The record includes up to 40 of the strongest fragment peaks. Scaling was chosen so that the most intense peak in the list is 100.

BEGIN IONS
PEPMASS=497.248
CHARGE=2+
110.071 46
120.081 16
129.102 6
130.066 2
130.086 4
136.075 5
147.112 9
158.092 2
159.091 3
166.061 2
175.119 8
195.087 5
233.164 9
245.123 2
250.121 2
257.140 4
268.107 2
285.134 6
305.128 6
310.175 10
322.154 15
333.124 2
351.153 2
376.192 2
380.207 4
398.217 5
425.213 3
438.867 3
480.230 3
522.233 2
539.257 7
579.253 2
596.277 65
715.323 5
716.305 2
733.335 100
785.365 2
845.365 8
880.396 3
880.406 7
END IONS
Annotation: imm. H 110.071, imm. F 120.081, imm. Y 136.075, y1-NH3+ 158.092, y1+ 175.119, internal-HG 195.087, a2+ 233.164, y2-NH3+ 245.123, internal-FH-CO 257.140, internal-FH 285.134, b3-H2O+ 380.207, b3+ 398.217, y3+ 425.213, y4-NH3+ 522.233, y4+ 539.257, y5-NH3+ 579.253, y5+ 596.277, b6-NH3+ 715.323, y6-NH3+ 716.305, y6+ 733.335, y7+ 880.406
Putative peptide: LFHGNYSR (0.99)
Mods: none | Molecular formula: C45H64N14O12 | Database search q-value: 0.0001 | Protein's organism: Homo sapiens | Order taken from the database: Y6-S7

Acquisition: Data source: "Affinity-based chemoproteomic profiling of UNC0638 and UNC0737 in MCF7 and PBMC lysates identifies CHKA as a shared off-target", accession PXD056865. Material from Homo sapiens was analysed. Affinity-based chemoproteomics was used to find protein targets of the G9a/GLP inhibitor UNC0638 and its inactive control UNC0737. A biotinylated UNC0638 analogue on streptavidin beads enriched binders from MCF7 or PBMC lysates pre-incubated with DMSO, UNC0638 or UNC0737 as competitors. Sample conditions: strain: peripheral blood mononuclear cells; material: whole cell lysate; extract: affinity pull-down on immobilised UNC0965 (biotinylated UNC0638). Proteins were subjected to digestion with trypsin. What were the spectra measured on? Q Exactive. Where isotope peaks gave a fragment's charge, it was converted to its singly charged m/z.